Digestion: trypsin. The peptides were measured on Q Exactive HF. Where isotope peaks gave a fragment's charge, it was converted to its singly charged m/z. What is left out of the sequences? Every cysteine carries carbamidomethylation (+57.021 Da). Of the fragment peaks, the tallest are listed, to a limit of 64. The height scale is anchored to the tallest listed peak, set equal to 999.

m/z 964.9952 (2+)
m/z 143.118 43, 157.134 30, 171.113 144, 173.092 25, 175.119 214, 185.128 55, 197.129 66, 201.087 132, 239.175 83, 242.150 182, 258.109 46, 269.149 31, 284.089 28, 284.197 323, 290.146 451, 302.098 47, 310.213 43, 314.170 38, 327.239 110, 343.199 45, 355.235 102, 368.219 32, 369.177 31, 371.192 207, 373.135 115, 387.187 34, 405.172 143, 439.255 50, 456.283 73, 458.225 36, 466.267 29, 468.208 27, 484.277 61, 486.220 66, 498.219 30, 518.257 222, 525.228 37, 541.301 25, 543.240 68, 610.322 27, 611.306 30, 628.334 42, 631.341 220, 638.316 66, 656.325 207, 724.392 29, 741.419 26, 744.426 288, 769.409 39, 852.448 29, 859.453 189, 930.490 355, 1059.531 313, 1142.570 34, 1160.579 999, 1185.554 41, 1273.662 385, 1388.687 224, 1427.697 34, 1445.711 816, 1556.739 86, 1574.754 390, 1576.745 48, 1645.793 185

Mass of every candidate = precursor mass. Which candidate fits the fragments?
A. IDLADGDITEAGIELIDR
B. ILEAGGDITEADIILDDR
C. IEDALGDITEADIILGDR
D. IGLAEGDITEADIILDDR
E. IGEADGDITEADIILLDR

Candidate D. The number of matched b and y ions is 2 for A, 18 for B, 2 for C, 23 for D and 6 for E.

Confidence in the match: 99%
Interpreted peaks:
* 143.118 = a2
* 157.134 = LA-CO internal
* 171.113 = b2
* 173.092 = AE-CO internal
* 175.119 = y1
* 185.128 = LA internal
* 201.087 = AE internal
* 242.150 = GLA internal
* 258.109 = AEG internal
* 284.089 = EGD-H2O internal
* 284.197 = b3
* 290.146 = y2
* 302.098 = EGD internal
* 314.170 = LAE internal
* 327.239 = a4
* 355.235 = b4
* 371.192 = GLAE internal
* 373.135 = AEGD internal
* 387.187 = GDIT internal
* 405.172 = y3
* 456.283 = a5
* 466.267 = b5-H2O
* 484.277 = b5
* 518.257 = y4
* 541.301 = b6
* 628.334 = y11-H2O(2+)
* 631.341 = y5
* 638.316 = b7-H2O
* 656.325 = b7
* 741.419 = a8
* 744.426 = y6
* 769.409 = b8
* 852.448 = b9-H2O
* 859.453 = y7
* 930.490 = y8
* 1059.531 = y9
* 1142.570 = y10-H2O
* 1160.579 = y10
* 1185.554 = b12
* 1273.662 = y11
* 1388.687 = y12
* 1427.697 = y13-H2O
* 1445.711 = y13
* 1556.739 = y14-H2O
* 1574.754 = y14
* 1645.793 = y15